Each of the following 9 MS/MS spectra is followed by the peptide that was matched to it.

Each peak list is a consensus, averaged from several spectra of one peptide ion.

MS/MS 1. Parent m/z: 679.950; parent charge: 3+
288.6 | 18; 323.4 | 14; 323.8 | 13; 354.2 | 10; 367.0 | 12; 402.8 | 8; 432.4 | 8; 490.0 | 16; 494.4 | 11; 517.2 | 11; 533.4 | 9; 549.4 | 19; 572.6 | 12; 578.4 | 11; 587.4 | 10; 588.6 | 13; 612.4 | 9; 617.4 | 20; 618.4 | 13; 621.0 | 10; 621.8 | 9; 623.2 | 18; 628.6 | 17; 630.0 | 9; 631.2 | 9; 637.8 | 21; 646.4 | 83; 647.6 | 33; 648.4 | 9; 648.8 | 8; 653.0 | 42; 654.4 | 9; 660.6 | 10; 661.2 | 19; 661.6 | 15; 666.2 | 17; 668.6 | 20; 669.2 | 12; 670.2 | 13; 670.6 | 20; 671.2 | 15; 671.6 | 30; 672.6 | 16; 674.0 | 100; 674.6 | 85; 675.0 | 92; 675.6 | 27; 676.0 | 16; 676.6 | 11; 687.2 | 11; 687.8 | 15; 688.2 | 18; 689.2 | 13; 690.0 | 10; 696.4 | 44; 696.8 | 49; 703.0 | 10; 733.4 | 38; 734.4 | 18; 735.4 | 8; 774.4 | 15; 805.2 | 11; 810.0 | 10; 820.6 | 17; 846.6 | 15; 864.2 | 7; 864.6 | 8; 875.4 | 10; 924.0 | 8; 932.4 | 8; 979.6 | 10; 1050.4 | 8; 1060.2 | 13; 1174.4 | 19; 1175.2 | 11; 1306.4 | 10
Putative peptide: SYEC(+57.02)M(+15.99)SDVADMSPFLNR (prob. 0.99)
Elemental formula: C84H128N22O31S3
Fragment matches:
ion	m/z
y4	549.4
y5	646.4
y6	733.4
y7	864.6
y8	979.6
y9	1050.4
b5	687.2
b6	774.4
b10	1174.4
b11^2	653.0
b12^2	696.8
b15^2	875.4
b16^2	932.4
b5-H2O	669.2
b14-H2O^2	810.0
p-H2O^3	674.0
y5 isotope	647.6
y6 isotope	734.4

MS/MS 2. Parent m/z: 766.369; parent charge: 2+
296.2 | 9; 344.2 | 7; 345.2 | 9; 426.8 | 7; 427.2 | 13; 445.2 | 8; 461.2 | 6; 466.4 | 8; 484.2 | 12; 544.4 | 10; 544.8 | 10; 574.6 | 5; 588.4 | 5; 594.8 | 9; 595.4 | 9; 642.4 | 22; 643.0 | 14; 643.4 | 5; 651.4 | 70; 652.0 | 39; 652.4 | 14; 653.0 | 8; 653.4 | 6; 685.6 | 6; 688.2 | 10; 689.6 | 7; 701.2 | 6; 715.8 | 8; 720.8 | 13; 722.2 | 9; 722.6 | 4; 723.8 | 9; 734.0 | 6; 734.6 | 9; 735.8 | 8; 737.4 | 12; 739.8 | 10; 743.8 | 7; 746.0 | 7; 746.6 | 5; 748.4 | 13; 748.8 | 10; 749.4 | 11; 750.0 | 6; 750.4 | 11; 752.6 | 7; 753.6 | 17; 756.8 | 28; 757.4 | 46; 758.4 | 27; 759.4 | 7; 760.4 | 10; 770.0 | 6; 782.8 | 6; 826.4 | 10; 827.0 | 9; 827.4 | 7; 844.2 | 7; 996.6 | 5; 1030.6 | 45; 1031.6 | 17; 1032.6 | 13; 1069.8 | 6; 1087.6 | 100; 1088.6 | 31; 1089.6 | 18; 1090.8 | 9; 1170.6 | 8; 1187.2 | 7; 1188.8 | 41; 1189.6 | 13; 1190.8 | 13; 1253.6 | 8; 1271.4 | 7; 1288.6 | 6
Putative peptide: TELTGPNMDIDTPK (prob. 0.99)
Elemental formula: C64H106N16O25S
Fragment matches:
ion	m/z
y3	345.2
y6	688.2
y9	1030.6
y10	1087.6
y10^2	544.4
y11	1188.8
y11^2	594.8
y12^2	651.4
b3	344.2
b4	445.2
b12	1288.6
b4-H2O	427.2
b5-H2O	484.2
b8-H2O	826.4
p-H2O^2	757.4
y9 isotope	1031.6
y10 isotope	1088.6

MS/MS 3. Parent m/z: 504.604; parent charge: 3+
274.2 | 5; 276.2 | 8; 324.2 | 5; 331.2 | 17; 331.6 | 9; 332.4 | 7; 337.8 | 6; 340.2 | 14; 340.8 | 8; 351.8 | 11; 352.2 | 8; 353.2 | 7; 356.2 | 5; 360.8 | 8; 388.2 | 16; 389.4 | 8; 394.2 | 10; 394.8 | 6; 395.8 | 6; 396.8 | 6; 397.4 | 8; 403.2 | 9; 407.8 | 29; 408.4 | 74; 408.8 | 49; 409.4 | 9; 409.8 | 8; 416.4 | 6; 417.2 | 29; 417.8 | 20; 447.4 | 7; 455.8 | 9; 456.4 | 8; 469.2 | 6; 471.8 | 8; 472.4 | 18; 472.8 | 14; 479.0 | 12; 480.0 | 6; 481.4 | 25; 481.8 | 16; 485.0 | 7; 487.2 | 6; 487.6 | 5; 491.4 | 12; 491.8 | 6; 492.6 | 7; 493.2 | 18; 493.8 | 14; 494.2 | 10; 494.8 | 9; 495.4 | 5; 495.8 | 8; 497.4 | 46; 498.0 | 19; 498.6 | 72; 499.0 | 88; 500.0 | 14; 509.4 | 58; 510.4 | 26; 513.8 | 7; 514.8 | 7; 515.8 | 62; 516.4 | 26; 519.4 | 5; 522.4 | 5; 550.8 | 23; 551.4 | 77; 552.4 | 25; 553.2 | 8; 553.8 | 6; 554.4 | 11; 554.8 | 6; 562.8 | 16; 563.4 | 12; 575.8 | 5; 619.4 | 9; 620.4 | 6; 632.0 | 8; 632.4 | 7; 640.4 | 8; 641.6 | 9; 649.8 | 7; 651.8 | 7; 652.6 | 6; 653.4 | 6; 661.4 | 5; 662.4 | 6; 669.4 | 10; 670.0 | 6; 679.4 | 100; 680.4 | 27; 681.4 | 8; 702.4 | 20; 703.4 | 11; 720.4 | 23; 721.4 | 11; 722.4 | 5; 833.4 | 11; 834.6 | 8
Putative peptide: RDAIYTIQYNVR (prob. 0.99)
Elemental formula: C67H106N20O20
Fragment matches:
ion	m/z
y2	274.2
y3	388.2
y4	551.4
y5	679.4
b4	456.4
b5	619.4
b6	720.4
b6^2	360.8
b7	833.4
b7^2	417.2
b8^2	481.4
b9^2	562.8
b7-H2O^2	408.4
b11^2 or y11-H2O^2	669.4
p-H2O^3	499.0
y4 isotope	552.4
y5 isotope	680.4
b6 isotope	721.4

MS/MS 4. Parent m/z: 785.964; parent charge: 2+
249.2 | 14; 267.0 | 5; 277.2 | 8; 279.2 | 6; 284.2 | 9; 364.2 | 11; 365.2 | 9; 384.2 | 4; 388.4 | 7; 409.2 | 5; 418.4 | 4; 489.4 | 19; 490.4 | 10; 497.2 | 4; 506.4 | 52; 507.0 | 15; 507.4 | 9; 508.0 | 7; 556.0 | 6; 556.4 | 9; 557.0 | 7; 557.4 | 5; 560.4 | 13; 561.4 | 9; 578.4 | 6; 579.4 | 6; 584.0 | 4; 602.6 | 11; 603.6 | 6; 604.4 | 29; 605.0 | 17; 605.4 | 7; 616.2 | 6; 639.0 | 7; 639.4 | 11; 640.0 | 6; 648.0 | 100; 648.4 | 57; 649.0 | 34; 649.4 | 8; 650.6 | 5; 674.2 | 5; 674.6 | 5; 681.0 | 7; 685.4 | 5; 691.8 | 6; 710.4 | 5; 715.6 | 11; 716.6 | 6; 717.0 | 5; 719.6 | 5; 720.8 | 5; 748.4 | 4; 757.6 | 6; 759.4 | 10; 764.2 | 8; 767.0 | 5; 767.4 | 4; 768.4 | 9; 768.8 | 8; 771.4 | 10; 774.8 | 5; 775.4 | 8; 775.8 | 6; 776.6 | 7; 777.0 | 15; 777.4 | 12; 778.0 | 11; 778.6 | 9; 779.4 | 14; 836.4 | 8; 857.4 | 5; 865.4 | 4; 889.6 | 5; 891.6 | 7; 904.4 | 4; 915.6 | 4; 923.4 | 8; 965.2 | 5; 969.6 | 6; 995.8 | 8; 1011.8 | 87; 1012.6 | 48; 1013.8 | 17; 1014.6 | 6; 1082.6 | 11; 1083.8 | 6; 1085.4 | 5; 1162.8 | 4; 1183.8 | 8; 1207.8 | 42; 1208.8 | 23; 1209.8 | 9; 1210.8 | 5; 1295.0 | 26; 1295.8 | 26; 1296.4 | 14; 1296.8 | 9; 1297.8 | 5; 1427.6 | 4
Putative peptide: YISPVPQALLTLQK (prob. 0.99)
Elemental formula: C74H123N17O20
Fragment matches:
ion	m/z
y3	388.4
y4	489.4
y5	602.6
y6	715.6
y9	1011.8
y9^2	506.4
y11	1207.8
y11^2	604.4
y12	1295.0
y12^2	648.0
b2	277.2
b3	364.2
b5	560.4
b9	969.6
b10	1082.6
b11	1183.8
b6-H2O	639.4
b7-H2O	767.4
b7-NH3	768.4
a2	249.2
p-H2O^2	777.0
y5 isotope	603.6
y6 isotope	716.6
y11 isotope	1208.8
y12 isotope	1295.8

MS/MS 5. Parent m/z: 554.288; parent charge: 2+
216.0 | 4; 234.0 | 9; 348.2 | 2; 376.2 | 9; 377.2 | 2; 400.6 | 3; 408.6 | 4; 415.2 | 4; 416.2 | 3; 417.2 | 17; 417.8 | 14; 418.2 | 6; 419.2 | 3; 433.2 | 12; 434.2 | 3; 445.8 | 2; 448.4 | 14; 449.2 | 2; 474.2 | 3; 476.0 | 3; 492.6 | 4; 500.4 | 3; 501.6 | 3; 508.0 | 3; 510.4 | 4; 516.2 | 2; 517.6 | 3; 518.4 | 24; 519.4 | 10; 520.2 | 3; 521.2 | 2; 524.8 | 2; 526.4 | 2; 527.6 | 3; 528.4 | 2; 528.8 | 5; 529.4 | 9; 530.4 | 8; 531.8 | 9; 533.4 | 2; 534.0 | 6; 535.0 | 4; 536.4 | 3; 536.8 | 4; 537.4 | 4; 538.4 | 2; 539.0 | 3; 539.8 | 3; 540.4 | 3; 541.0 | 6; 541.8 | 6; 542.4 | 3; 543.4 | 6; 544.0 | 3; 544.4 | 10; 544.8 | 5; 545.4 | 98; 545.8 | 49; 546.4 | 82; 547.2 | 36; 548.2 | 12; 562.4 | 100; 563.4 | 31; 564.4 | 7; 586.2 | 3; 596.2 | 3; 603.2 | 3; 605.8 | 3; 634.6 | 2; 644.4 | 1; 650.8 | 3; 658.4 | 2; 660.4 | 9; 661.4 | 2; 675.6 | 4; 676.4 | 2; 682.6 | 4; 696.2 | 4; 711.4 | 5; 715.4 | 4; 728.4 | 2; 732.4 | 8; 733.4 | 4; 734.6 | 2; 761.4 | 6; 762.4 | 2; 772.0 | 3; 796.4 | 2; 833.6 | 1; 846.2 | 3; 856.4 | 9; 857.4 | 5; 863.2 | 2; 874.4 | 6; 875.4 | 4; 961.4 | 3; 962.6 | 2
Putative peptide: Q(-17.03)YTGINTISK (prob. 0.99)
Elemental formula: C49H78N12O17
Fragment matches:
ion	m/z
y2	234.0
y4	448.4
y5	562.4
y7	732.4
y8^2	417.2
b3	376.2
b4	433.2
b6	660.4
b7	761.4
b8	874.4
y5-H2O	544.4
y6-NH3	658.4
b4-H2O	415.2
b5-NH3	529.4
b8-H2O	856.4
a3	348.2
a5	518.4
p-H2O^2	545.4
b3 isotope	377.2
b4 isotope	434.2
y4 isotope	449.2
y5 isotope	563.4
b6 isotope	661.4
b7 isotope	762.4
b8 isotope	875.4

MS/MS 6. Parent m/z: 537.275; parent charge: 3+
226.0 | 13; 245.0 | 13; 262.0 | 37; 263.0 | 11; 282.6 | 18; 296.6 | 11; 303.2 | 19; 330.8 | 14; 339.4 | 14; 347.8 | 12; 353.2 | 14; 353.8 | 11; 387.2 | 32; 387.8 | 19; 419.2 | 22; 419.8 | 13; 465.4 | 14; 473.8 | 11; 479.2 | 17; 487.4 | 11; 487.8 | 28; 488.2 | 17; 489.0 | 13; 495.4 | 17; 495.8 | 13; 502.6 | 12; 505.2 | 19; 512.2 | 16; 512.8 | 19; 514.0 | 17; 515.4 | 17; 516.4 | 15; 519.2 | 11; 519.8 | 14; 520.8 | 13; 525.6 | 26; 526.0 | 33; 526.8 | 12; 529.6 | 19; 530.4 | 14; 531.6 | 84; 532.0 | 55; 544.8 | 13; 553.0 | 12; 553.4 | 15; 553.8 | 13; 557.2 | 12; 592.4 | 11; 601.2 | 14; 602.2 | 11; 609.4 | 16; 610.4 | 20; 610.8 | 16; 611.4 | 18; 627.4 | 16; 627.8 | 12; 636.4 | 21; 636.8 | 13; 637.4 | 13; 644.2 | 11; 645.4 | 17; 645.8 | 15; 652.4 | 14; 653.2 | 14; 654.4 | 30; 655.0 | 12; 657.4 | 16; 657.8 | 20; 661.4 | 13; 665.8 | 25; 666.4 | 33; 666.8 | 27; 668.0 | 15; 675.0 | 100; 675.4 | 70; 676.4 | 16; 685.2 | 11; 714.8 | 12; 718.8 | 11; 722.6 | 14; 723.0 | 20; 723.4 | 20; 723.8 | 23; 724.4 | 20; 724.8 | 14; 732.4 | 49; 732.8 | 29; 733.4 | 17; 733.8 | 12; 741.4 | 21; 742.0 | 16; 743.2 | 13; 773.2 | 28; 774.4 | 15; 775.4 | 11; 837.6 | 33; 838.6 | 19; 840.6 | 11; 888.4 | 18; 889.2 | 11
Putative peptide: RKPLNIDHMNEDK (prob. 0.99)
Elemental formula: C67H112N22O22S
Fragment matches:
ion	m/z
y2	262.0
y4	505.2
y5	636.4
y6	773.2
y6^2	387.2
y7	888.4
b4	495.4
b5	609.4
b6	722.6
b7	837.6
b7^2	419.2
b8^2	487.8
b9^2	553.4
b10^2	610.4
b11^2	675.0
b12^2	732.4
p-H2O^3	531.6
b7 isotope	838.6

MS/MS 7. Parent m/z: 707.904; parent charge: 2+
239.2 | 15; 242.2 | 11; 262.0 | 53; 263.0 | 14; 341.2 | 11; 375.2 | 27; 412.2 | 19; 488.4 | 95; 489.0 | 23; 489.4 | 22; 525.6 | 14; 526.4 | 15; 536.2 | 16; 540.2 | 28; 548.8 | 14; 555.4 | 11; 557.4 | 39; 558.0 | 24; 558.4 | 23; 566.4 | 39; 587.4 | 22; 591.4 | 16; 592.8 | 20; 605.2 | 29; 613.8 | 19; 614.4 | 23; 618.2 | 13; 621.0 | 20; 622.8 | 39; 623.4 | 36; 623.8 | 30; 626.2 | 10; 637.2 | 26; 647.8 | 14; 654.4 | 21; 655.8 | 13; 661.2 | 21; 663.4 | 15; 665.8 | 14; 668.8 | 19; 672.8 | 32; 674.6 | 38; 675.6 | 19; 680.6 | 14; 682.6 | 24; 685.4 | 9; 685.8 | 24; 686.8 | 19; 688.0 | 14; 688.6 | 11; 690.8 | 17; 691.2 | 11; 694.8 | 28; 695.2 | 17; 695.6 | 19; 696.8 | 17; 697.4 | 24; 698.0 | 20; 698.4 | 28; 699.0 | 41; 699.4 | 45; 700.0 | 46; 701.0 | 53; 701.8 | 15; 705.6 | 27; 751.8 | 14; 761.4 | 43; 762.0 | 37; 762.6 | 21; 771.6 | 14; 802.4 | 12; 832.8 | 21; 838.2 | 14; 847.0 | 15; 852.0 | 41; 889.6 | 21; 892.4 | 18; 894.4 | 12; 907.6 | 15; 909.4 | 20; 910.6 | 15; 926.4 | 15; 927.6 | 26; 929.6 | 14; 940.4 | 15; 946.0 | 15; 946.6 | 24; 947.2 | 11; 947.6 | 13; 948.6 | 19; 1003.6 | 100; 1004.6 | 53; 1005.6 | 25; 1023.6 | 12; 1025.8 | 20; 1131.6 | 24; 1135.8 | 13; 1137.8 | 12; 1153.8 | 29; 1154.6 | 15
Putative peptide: VALQGGQSSVLISR (prob. 0.99)
Elemental formula: C60H107N19O20
Fragment matches:
ion	m/z
y2	262.0
y3	375.2
y4	488.4
y5	587.4
y6	674.6
y7	761.4
y8	889.6
y9	946.6
y10	1003.6
y11	1131.6
y11^2	566.4
y12^2	622.8
b4	412.2
b6	526.4
b7	654.4
b10	927.6
b12	1153.8
b11-NH3	1023.6
p-H2O^2	699.0
y6 isotope	675.6
y10 isotope	1004.6

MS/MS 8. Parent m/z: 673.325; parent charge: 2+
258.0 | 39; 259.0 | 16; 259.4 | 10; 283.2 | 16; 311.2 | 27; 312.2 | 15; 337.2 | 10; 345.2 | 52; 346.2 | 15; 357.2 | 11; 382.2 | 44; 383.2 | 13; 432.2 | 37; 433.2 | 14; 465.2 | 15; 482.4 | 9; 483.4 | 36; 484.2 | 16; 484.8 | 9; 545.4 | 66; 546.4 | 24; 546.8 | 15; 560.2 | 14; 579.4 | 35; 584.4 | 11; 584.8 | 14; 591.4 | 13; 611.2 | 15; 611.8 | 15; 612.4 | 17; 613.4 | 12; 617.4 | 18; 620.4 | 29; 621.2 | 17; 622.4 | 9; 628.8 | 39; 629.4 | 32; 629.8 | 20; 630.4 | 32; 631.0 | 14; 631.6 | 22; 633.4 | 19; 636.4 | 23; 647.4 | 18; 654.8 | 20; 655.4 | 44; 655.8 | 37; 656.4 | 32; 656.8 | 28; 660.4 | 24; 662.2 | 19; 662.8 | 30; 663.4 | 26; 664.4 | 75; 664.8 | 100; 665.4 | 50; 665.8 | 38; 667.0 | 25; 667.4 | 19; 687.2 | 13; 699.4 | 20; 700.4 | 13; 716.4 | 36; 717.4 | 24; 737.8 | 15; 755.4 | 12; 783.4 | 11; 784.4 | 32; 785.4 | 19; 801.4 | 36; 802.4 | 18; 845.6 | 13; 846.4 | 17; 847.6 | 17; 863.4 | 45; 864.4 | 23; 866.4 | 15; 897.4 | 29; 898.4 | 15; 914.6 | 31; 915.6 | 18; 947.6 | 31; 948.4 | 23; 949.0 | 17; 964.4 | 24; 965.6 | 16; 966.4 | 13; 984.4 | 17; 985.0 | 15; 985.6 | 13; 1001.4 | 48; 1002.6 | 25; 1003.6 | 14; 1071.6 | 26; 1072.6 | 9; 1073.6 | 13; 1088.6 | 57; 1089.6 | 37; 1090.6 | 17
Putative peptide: YFATFGNLSSPAA (prob. 0.99)
Elemental formula: C63H88N14O19
Fragment matches:
ion	m/z
y3	258.0
y4	345.2
y5	432.2
y6	545.4
y8	716.4
y9	863.4
y10	964.4
b2	311.2
b3	382.2
b4	483.4
b7	801.4
b8	914.6
b9	1001.4
b10	1088.6
b4-H2O	465.2
b5-H2O	612.4
b7-H2O	783.4
b10-NH3	1071.6
a2	283.2
p-H2O^2	664.8
b3 isotope	383.2
y5 isotope	433.2
b4 isotope	484.2
y6 isotope	546.4
b7 isotope	802.4
y9 isotope	864.4
b8 isotope	915.6
y10 isotope	965.6
b9 isotope	1002.6
b10-NH3 isotope	1072.6
b10 isotope	1089.6

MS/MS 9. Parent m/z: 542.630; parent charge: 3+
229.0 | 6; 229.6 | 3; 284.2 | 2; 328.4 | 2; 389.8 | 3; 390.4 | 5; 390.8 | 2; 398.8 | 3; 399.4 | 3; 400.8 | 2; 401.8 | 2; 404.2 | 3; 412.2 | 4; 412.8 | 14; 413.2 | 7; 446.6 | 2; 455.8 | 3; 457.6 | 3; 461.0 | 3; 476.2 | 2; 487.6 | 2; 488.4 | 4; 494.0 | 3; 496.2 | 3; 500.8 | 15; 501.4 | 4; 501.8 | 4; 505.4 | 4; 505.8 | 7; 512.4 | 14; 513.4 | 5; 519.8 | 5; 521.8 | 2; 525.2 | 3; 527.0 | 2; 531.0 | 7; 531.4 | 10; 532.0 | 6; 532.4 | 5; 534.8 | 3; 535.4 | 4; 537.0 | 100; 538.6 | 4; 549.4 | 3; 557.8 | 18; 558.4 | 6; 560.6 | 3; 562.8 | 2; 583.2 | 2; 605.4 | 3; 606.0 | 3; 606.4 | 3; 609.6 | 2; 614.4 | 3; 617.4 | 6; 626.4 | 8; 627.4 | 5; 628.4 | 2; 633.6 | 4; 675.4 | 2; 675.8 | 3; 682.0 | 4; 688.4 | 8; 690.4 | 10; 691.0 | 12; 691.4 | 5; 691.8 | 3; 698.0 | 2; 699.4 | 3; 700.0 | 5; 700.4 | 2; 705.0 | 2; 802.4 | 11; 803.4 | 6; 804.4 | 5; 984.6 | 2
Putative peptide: VEGIINPTNAEIDLK (prob. 0.99)
Elemental formula: C71H120N18O25
Fragment matches:
ion	m/z
y4	488.4
y5	617.4
y6	688.4
y7	802.4
y7^2	401.8
y9^2	500.8
y10^2	557.8
y11^2	614.4
y13^2	699.4
b5	512.4
b8^2	412.8
y13-H2O^2	690.4
p-H2O^3	537.0
b5 isotope	513.4
y7 isotope	803.4

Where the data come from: Taxon: Danio rerio. Fragmentation by CID. Fragment tolerance: 0.5 m/z.